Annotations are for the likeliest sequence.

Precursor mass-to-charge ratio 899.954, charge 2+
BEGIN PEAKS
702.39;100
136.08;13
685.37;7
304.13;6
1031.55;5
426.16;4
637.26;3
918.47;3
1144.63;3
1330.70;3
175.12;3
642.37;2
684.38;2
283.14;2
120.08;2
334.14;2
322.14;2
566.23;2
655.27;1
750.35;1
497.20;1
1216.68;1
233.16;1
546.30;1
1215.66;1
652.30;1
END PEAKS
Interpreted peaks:
* 175.12 = y1
* 702.39 = y6
* 918.47 = y8
* 1031.55 = y9
* 1144.63 = y10
* 1215.66 = y11
* 1330.70 = y12
* 322.14 = b3
* 655.27 = b6
* 685.37 = y6-NH3
* 304.13 = b3-H2O
* 566.23 = b5-H2O
* 637.26 = b6-H2O
* 750.35 = b7-H2O
* 334.14 = int(FDA)
* 497.20 = int(YFDA)
* 120.08 = imm(F)
* 136.08 = imm(Y)
Top candidate: GTYFDAIITDPPYGIR (secure, 99%)
PTMs: none; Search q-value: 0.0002; Measured neutral mass: 1797.893 Da; Order taken from the database: G1-Y3, T9-D10, P11-I15

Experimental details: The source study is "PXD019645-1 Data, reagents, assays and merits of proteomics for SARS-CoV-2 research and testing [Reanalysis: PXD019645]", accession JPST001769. Enzyme used for proteolysis: trypsin. Instrument of acquisition: Orbitrap Fusion Lumos.